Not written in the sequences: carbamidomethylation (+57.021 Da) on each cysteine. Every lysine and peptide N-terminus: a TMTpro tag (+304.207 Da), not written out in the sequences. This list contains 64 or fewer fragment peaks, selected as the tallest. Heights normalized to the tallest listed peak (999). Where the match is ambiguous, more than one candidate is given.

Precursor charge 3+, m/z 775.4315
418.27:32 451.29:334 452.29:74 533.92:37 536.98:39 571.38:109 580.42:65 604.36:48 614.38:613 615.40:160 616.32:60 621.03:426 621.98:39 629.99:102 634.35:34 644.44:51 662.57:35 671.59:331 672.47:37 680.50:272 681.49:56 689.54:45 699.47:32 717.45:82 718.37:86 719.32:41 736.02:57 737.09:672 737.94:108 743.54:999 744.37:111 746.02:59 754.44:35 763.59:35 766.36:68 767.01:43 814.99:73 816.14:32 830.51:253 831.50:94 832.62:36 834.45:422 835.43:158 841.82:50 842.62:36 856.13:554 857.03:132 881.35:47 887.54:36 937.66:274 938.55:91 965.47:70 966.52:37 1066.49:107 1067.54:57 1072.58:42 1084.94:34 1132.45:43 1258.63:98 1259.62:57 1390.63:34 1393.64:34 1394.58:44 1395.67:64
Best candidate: GEILIGGQSVTMGYYK
Confidence: 99%
PTMs: only the fixed ones
Formula: C93[13C]14H172N20[15N]4O30S
Monoisotopic mass: 2323.2743 Da
Explained intensity: 68%
Precursor neutral mass: 2323.273 Da
Residues whose order the peaks leave open: G1-I3, G7-Q8, G13-Y14
Peak identities:
* 451.29 = y1
* 452.29 = y1 13C
* 533.92 = y6++
* 536.98 = b8++
* 571.38 = b9-H2O++
* 580.42 = b9++
* 604.36 = b3
* 614.38 = y2
* 615.40 = y2 13C
* 621.03 = b10-H2O++
* 629.99 = b10++
* 671.59 = b11-H2O++
* 680.50 = b11++
* 699.47 = b4-H2O
* 717.45 = b4
* 737.09 = b12-H2O++
* 746.02 = b12++
* 830.51 = b5
* 831.50 = b5 13C
* 834.45 = y4
* 835.43 = y4 13C
* 856.13 = b14++
* 887.54 = b6
* 937.66 = b15++
* 965.47 = y5
* 966.52 = y5 13C
* 1066.49 = y6
* 1067.54 = y6 13C
* 1072.58 = b8
* 1258.63 = b10
* 1259.62 = b10 13C

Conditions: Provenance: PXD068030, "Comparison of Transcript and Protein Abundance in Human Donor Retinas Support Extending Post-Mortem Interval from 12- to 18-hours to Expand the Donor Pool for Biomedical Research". Organism(s): Homo sapiens. Sample details: material: retina (macular punch inferior to fovea); mixed in multiplex: post-mortem interval 12 h and 18 h, 7 donors; fraction: high pH fraction 31% acetonitrile. Proteolytic enzyme: trypsin. The mass spectrometer used was Orbitrap Eclipse, with CID as the fragmentation method. The fragment scans are low resolution (about ±0.5 m/z).